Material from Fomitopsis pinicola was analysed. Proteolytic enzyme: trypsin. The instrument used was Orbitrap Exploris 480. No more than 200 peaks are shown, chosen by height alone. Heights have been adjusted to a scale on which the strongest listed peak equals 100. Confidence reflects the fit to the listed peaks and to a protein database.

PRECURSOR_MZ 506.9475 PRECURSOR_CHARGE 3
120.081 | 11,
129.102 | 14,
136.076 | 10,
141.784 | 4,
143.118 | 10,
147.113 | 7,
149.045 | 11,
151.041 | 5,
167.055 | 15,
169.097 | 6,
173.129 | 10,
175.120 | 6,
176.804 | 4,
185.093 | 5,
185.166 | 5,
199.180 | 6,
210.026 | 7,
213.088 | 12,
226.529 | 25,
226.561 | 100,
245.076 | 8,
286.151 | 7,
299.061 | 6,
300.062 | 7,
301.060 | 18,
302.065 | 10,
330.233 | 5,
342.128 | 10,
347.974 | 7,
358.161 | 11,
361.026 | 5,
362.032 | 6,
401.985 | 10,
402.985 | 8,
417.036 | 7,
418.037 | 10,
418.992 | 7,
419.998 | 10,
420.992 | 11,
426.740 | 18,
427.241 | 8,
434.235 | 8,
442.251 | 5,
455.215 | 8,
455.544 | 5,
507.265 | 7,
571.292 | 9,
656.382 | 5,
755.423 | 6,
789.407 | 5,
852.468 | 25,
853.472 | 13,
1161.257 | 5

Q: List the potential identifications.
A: PDELIVPALHGTTR [99%]

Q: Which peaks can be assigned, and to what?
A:
ion	m/z
y8	852.47
y8 2+	426.74
y8 isotope	853.47
b2	213.09
internal DEL	358.16
b3	342.13
y5	571.29
b4	455.22
y8 2+ isotope	427.24
y4	434.24
y5 2+	286.15
y7	755.42
y1	175.12
a2	185.09

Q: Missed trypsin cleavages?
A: Count: 0.